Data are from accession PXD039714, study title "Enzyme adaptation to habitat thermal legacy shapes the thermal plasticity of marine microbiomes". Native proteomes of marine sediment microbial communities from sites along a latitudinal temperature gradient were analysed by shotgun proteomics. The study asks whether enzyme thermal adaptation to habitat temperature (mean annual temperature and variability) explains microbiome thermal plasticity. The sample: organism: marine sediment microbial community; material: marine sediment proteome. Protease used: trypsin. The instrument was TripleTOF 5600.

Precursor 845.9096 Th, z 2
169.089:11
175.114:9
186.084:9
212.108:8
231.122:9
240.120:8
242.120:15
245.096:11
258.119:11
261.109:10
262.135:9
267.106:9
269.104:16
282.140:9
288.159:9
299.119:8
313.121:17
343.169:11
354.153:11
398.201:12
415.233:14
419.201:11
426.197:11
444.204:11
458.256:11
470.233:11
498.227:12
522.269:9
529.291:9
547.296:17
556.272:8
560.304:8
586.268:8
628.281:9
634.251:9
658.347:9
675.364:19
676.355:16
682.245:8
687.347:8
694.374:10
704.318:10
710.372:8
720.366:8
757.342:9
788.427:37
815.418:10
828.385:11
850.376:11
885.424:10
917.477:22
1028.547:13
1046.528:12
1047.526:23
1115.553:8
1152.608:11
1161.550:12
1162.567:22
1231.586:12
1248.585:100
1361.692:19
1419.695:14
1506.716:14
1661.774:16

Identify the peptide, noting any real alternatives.
ANSGLSDEEIQQMIR - 99%

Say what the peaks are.
b2: 186.08
b5-NH3: 426.20
y4-H2O: 529.29
y4: 547.30
y5-NH3: 658.35
y5: 675.36
y7: 917.48
y8: 1046.53
y9: 1161.55
y10-NH3: 1231.59
y10: 1248.59
y11: 1361.69

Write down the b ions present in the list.
b2.

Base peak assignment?
Peak m/z 1248.585 -> y10: the last 10 residues (SDEEIQQMIR), charge 1+.